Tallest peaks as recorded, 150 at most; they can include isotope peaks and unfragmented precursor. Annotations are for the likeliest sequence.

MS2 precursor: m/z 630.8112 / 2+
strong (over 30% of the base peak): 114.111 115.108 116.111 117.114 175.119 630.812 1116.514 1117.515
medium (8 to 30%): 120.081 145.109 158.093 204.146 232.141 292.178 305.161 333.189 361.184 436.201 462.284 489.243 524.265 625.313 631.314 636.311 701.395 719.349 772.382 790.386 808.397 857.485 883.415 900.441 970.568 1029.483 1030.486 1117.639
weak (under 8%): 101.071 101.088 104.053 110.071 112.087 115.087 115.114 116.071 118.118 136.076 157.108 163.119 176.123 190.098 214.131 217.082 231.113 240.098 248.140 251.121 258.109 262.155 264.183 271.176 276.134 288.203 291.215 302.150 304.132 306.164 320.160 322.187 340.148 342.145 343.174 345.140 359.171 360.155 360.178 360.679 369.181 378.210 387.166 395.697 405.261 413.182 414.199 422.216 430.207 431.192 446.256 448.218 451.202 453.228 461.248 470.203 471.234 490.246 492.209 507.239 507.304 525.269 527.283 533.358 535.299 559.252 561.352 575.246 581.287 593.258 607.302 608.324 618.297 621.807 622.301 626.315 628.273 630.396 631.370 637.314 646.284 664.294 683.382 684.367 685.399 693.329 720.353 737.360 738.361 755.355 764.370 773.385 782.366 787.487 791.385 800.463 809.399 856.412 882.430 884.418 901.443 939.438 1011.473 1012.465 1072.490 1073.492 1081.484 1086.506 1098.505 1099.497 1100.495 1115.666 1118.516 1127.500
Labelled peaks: 101.071 -> Imm-Q, 104.053 -> Imm-M, 112.087 -> Imm-R-NH3, 114.111 -> tag reporter, 115.108 -> tag reporter, 115.114 -> tag reporter, 116.111 -> tag reporter, 117.114 -> tag reporter, 118.118 -> tag reporter iso1, 120.081 -> Imm-F, 145.109 -> tag ion, 157.108 -> y1-H2O+, 158.093 -> y1-NH3+, 175.119 -> y1+, 176.123 -> y1+ iso1, 204.146 -> a1+, 232.141 -> b1+, 240.098 -> internal EQ-H2O, 248.140 -> internal QF-CO, 258.109 -> internal EQ, 276.134 -> internal QF, 302.150 -> internal FTA-H2O, 304.132 -> internal TAM, 305.161 -> y2-NH3+, 306.164 -> y2-NH3+ iso1, 320.160 -> internal FTA, 322.187 -> y2+, 333.189 -> a2+, 343.174 -> b2-H2O+, 361.184 -> b2+, 436.201 -> y3-NH3+, 448.218 -> internal QFTA, 451.202 -> internal FTAM, 453.228 -> y3+, 461.248 -> a3+, 471.234 -> b3-H2O+, 489.243 -> b3+, 490.246 -> b3+ iso1, 507.239 -> y4-NH3+, 524.265 -> y4+, 525.269 -> y4+ iso1, 607.302 -> y5-H2O+, 618.297 -> b4-H2O+, 621.807 -> precursor-H2O++, 622.301 -> precursor-NH3++, 625.313 -> y5+, 626.315 -> y5+ iso1, 630.812 -> precursor++, 631.314 -> precursor++ iso1, 636.311 -> b4+, 637.314 -> b4+ iso1, 719.349 -> b5-H2O+, 720.353 -> b5-H2O+ iso1, 737.360 -> b5+, 738.361 -> b5+ iso1, 755.355 -> y6-NH3+, 772.382 -> y6+, 773.385 -> y6+ iso1, 790.386 -> b6-H2O+, 791.385 -> b6-H2O+ iso1, 808.397 -> b6+, 809.399 -> b6+ iso1, 882.430 -> y7-H2O+, 883.415 -> y7-NH3+, 884.418 -> y7-NH3+ iso1, 900.441 -> y7+, 901.443 -> y7+ iso1, 939.438 -> b7+, 1011.473 -> y8-H2O+, 1029.483 -> y8+, 1030.486 -> y8+ iso1, 1086.506 -> b8+
Proposed peptide: (itraq4)-SEQFTAMFR
Est. probability: 99%
Molecular formula: C53[13C]3H85N14[15N]O16S | Calculated mass: 1259.6090 Da | Intensity explained: 66% | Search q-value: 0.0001 | Precursor neutral mass: 1259.608 Da | Termini: one end was not made by the enzyme | Residues the ladder does not order: none

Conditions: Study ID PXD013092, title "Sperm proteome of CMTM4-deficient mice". The sample comes from Mus musculus. Sample details: material: sperm; itraq mix: Cmtm4 knockout and wild type. The digesting enzyme was trypsin. Note that the instrument was Q Exactive.